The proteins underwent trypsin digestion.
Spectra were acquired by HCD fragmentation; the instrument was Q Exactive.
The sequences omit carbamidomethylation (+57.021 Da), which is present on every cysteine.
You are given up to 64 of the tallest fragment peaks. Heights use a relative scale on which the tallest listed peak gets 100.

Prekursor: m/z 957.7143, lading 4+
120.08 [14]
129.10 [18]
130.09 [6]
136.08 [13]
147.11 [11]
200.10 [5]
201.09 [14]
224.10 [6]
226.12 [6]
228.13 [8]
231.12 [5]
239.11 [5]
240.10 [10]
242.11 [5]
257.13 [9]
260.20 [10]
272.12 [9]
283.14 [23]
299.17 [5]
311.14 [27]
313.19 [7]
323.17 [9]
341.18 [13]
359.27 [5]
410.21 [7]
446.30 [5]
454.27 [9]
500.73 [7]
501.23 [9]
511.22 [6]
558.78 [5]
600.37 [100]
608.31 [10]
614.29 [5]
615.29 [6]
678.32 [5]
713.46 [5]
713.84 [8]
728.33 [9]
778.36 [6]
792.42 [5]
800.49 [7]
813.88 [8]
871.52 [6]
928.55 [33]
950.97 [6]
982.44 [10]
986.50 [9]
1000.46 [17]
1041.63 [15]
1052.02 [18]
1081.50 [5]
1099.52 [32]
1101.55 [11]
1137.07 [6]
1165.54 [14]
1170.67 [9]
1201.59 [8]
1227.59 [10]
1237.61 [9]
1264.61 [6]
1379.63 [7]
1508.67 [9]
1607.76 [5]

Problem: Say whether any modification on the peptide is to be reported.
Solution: No modification to report.

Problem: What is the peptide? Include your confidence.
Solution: DKHAFEGGSAVQQAEAVMADEDNEKEIGASIPGSVIK (0.99)

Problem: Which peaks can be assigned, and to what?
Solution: 147.11: y(1); 260.20: y(2); 359.27: y(3); 446.30: y(4); 600.37: y(6); 713.46: y(7); 800.49: y(8); 871.52: y(9); 928.55: y(10); 1041.63: y(11); 1170.67: y(12); 950.97: y(18)^2; 986.50: y(19)^2; 1052.02: y(20)^2; 1101.55: y(21)^2; 1137.07: y(22)^2; 1201.59: y(23)^2; 728.33: b(6); 1000.46: b(10); 500.73: b(10)^2; 1099.52: b(11); 1227.59: b(12); 614.29: b(12)^2; 678.32: b(13)^2; 713.84: b(14)^2; 778.36: b(15)^2; 813.88: b(16)^2; 129.10: y(1)-H2O; 130.09: y(1)-NH3; 226.12: b(2)-H2O; 982.44: b(10)-H2O; 1081.50: b(11)-H2O; 200.10: QA internal; 201.09: AE internal; 224.10: PGS-H2O internal; 228.13: VQ internal; 242.11: PGS internal; 257.13: QQ internal; 272.12: AEA internal; 299.17: AVQ internal; 341.18: PGSV internal; 454.27: PGSVI internal; 501.23: NEKE internal; 120.08: imm F

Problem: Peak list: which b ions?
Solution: b6, b10, b11, b12, b13, b14, b15 and b16.

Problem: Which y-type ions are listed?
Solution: y1, y2, y3, y4, y6, y7, y8, y9, y10, y11, y12, y18, y19, y20, y21, y22 and y23.

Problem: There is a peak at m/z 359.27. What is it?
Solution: The peak at m/z 359.27 comes from y(3), that is, the last 3 residues (VIK), charge 1+.